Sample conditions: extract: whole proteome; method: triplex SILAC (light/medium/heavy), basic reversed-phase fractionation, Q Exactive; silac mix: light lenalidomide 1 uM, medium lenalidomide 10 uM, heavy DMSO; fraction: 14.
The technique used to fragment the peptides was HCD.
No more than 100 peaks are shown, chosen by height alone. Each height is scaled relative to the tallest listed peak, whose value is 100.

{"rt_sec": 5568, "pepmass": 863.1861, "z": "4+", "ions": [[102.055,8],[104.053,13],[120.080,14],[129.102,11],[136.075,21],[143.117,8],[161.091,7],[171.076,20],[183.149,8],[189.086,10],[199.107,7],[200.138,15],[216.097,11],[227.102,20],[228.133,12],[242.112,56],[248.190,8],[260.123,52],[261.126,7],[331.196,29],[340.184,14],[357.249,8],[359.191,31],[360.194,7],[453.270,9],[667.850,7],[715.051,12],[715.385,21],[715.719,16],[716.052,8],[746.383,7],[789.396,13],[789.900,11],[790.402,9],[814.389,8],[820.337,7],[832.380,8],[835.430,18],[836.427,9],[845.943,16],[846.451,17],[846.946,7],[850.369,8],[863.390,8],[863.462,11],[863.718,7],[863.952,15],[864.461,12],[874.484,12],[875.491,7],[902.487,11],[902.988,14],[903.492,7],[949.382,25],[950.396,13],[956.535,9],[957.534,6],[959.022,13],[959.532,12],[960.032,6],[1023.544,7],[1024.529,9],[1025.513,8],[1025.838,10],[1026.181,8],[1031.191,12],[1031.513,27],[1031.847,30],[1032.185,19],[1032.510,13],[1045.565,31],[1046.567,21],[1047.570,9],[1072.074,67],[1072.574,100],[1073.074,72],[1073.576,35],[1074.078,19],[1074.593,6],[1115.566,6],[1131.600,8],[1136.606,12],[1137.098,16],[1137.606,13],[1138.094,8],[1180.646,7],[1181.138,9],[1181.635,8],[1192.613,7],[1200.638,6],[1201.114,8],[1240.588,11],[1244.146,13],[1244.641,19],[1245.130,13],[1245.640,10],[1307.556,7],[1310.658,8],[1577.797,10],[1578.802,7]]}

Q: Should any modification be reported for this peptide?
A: Negative.

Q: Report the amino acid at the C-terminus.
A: It is serine (S).

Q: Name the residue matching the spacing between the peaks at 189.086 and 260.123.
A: They sit 71.037 apart, and that matches alanine (A) (residue mass 71.037).

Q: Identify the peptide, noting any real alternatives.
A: TSAVPSTSTMSQEPELLISGMEKPLPLRTDFS (0.99)

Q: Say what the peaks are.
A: [(1072.574, "y19^2+ iso1"), (1073.074, "y19^2+ iso2"), (1072.074, "y19^2+"), (242.112, "b3-H2O"), (260.123, "b3"), (1073.576, "y19^2+ iso3"), (359.191, "b4"), (1045.565, "y9"), (331.196, "a4"), (715.385, "y19^3+ iso1"), (1046.567, "y9 iso1"), (227.102, "internal-EP"), (171.076, "b2-H2O"), (1244.641, "y22^2+ iso1"), (835.430, "y7"), (846.451, "y15^2+ iso1"), (715.719, "y19^3+ iso2"), (1137.098, "y20^2+ iso1"), (845.943, "y15^2+"), (120.080, "Imm-F"), (340.184, "internal-PEL"), (902.988, "y16^2+ iso1"), (789.396, "y14^2+"), (1137.606, "y20^2+ iso2"), (959.022, "y17^2+"), (1244.146, "y22^2+"), (104.053, "Imm-M"), (959.532, "y17^2+ iso1"), (1136.606, "y20^2+"), (1031.191, "y28^3+"), (715.051, "y19^3+"), (902.487, "y16^2+"), (789.900, "y14^2+ iso1"), (216.097, "internal-SQ"), (189.086, "b2"), (1577.797, "y14"), (453.270, "internal-PELL"), (836.427, "y7 iso1"), (790.402, "y14^2+ iso2"), (1047.570, "y9 iso2"), (102.055, "Imm-E"), (716.052, "y19^3+ iso3"), (814.389, "b9-H2O"), (261.126, "b3 iso1"), (903.492, "y16^2+ iso2"), (199.107, "internal-EP-CO"), (161.091, "a2"), (360.194, "b4 iso1"), (1578.802, "y14 iso1"), (846.946, "y15^2+ iso2"), (1307.556, "b13"), (1023.544, "y18^2+"), (960.032, "y17^2+ iso2"), (1115.566, "b31^3+"), (1200.638, "y21^2+")]

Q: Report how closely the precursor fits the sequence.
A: Since the calculated m/z is 863.1849, the error works out to +1.4 ppm.

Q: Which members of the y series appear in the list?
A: y7, y9, y14, y15, y16, y17, y18, y19, y20, y21, y22 and y28.

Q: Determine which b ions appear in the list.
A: b2, b3, b4, b13 and b31.

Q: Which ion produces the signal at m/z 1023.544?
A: m/z 1023.544 is y18^2+: the last 18 residues (ELLISGMEKPLPLRTDFS), charge 2+.